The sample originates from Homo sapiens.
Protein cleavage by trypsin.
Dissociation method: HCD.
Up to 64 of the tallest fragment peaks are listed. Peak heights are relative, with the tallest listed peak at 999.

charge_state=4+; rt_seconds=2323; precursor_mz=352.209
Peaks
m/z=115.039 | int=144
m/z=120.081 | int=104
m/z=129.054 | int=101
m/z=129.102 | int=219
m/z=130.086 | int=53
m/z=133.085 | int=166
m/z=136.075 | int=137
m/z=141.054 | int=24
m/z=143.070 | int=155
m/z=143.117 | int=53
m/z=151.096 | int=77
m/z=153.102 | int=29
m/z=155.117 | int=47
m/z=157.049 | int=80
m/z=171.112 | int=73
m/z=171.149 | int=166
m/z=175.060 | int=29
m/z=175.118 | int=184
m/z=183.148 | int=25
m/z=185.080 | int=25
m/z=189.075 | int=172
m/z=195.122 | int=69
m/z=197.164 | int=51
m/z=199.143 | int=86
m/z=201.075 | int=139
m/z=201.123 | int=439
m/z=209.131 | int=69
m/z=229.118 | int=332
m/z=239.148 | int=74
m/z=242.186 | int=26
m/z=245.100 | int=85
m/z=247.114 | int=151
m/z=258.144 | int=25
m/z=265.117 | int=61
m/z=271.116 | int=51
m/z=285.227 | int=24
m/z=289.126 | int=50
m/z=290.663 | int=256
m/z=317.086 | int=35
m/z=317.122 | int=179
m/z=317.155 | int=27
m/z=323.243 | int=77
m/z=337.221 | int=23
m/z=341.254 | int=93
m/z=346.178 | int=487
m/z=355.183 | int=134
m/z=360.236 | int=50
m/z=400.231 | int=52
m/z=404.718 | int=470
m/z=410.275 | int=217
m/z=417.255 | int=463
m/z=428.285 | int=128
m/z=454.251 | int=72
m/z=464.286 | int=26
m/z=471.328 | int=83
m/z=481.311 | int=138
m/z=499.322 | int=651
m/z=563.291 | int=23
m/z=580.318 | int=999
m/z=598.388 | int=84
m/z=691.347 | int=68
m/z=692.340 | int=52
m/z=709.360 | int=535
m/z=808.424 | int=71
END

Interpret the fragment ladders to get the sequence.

The precursor has m/z 352.209 and charge 4+, which gives a neutral mass of 1404.807 Da.

y series read C-terminus first; origin at water plus a proton (19.018):
y1 175.118: +156.100 = R
y3 360.236: +185.118 = maybe G + K; order not shown
y4 417.255: +57.019 = G
y5 580.318: +163.063 = Y
y6 709.360: +129.042 = E
y7 808.424: +99.064 = V
How far from the last y ion to MH+? 597.39 = residues left unassigned

b ions, from the N-terminus, starting at a proton (1.007):
b2 242.186: +241.179 = maybe K + L/I; order not shown
b3 341.254: +99.068 = V
b4 428.285: +87.031 = S
b5 499.322: +71.037 = A
b6 598.388: +99.066 = V

The steps fix [241.179 Da]VSAVVEYG[185.118 Da]R, where a mass stands for residues that they leave open.

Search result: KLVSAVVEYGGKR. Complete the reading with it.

241.179: KL, 241.179 by calculation
185.118: GK, 185.116 by calculation
Peptide mass: 1404.809 Da (calculated).

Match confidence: very high, 99%
Peak labels:
136.08 Imm-Y
143.12 internal AV-CO
171.11 internal AV
171.15 internal VV-CO
175.12 y1
199.14 internal VV
201.12 internal VE-CO
209.13 y4²⁺
229.12 internal VE
242.19 b2
258.14 internal VSA
290.66 y5²⁺
323.24 b3-H2O
341.25 b3
346.18 y6-H2O²⁺
355.18 y6²⁺
360.24 y3
400.23 y4-NH3
404.72 y7²⁺
410.28 b4-H2O
417.26 y4
428.29 b4
454.25 y8²⁺
471.33 a5
481.31 b5-H2O
499.32 b5
563.29 y5-NH3
580.32 y5
598.39 b6
691.35 y6-H2O
692.34 y6-NH3
709.36 y6
808.42 y7